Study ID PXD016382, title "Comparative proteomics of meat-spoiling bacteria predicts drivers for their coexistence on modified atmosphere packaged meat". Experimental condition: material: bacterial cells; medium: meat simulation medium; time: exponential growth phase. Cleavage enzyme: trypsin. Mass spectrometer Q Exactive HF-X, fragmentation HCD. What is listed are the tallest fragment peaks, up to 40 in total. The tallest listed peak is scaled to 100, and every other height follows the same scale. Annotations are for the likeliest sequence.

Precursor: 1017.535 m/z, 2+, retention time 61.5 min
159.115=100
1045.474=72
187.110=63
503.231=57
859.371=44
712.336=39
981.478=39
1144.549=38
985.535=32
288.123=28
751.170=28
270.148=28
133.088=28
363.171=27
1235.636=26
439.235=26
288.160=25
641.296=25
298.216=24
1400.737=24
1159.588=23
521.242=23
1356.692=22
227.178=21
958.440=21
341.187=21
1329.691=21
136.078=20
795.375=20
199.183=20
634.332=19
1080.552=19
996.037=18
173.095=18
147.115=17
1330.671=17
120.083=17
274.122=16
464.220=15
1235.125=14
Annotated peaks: 120.083 imm(F) | 147.115 y1+ | 274.122 b2-H2O+ | 363.171 b3+ | 464.220 b4+ | 503.231 b5-H2O+ | 521.242 b5+ | 634.332 b6+ | 985.535 parent-CH4SO++ | 1159.588 y11+ | 1329.691 y13+ | 1400.737 y14+
Interpretation: [Carbamyl]-TFATGIAGISHAADSLM[Oxidation]AIK, uncertain
Neutral mass: 2033.055 Da